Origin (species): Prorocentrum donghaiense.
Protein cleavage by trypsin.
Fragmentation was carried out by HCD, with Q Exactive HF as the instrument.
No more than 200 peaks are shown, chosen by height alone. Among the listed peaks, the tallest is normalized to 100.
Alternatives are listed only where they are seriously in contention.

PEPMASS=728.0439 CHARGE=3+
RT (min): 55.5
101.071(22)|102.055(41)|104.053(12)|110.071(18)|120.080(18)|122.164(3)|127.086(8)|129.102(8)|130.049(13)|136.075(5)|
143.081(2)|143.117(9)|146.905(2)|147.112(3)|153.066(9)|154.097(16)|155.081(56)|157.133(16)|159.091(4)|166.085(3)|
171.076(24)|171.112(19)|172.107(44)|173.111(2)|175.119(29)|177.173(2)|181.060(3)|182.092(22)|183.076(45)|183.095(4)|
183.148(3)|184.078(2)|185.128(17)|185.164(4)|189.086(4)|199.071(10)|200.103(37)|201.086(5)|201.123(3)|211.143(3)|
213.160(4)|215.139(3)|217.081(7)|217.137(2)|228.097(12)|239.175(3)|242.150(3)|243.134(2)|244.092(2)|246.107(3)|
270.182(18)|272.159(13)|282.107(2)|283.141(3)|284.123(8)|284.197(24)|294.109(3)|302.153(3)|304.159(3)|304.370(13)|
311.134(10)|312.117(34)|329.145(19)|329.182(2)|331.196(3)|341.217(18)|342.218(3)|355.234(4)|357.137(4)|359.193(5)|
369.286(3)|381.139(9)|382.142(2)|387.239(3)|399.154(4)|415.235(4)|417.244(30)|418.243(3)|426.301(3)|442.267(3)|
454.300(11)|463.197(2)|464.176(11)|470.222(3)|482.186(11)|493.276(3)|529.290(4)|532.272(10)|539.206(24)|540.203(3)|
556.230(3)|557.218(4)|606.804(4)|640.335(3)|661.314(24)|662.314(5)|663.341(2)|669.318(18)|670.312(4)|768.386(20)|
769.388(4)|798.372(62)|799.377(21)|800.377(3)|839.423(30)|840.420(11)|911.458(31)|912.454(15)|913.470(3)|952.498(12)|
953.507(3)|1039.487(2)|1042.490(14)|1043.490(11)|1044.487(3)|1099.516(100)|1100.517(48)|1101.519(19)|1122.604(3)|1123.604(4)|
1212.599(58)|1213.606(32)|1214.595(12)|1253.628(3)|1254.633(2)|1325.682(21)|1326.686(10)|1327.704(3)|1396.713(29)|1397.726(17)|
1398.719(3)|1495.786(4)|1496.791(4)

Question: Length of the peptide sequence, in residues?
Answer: It contains 20 residues.

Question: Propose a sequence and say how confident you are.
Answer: QAESTGLVAILGMIHEDIER
How sure: 0.99
Close rivals: n/a

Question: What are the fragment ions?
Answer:
175.119 → y1
304.159 → y2
417.244 → y3
532.272 → y4
661.314 → y5
798.372 → y6
911.458 → y7
1042.490 → y8
1099.516 → y9
1212.599 → y10
606.804 → y10(2+)
1325.682 → y11
663.341 → y11(2+)
1396.713 → y12
1495.786 → y13
200.103 → b2
329.145 → b3
182.092 → b2-H2O
183.076 → b2-NH3
311.134 → b3-H2O
312.117 → b3-NH3
399.154 → b4-NH3
556.230 → b6-H2O
557.218 → b6-NH3
669.318 → b7-H2O
768.386 → b8-H2O
839.423 → b9-H2O
952.498 → b10-H2O
1122.604 → b12-H2O
1123.604 → b12-NH3
101.071 → a1
172.107 → a2
143.117 → internal GL-CO
157.133 → internal AI-CO
171.076 → internal ST-H2O
171.112 → internal GL
185.128 → internal AI
185.164 → internal LV-CO
189.086 → internal ST
199.071 → internal ES-H2O
201.086 → internal AE
213.160 → internal LV
215.139 → internal IE-CO
217.081 → internal ES
228.097 → internal STG-H2O
243.134 → internal IE
246.107 → internal STG
270.182 → internal GLV
272.159 → internal TGL
284.197 → internal LVA
302.153 → internal LGM
341.217 → internal GLVA
355.234 → internal AILG
359.193 → internal STGL
415.235 → internal ILGM
102.055 → imm(E)
104.053 → imm(M)
110.071 → imm(H)
173.111 → a2 M+1
183.095 → b2-H2O M+1
184.078 → b2-NH3 M+1
342.218 → internal GLVA M+1
662.314 → y5 M+1
769.388 → b8-H2O M+1
799.377 → y6 M+1
800.377 → y6 M+2
840.420 → b9-H2O M+1
912.454 → y7 M+1
953.507 → b10-H2O M+1
1043.490 → y8 M+1
1044.487 → y8 M+2
1100.517 → y9 M+1
1101.519 → y9 M+2
1213.606 → y10 M+1
1326.686 → y11 M+1
1397.726 → y12 M+1
1398.719 → y12 M+2
1496.791 → y13 M+1

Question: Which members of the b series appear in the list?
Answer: b2 and b3.

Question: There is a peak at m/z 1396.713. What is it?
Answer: You are looking at y12 at m/z 1396.713, which corresponds to the last 12 residues (AILGMIHEDIER), charge 1+.

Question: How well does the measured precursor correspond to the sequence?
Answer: By calculation the m/z is 728.0439, which means an error of 0.0 ppm.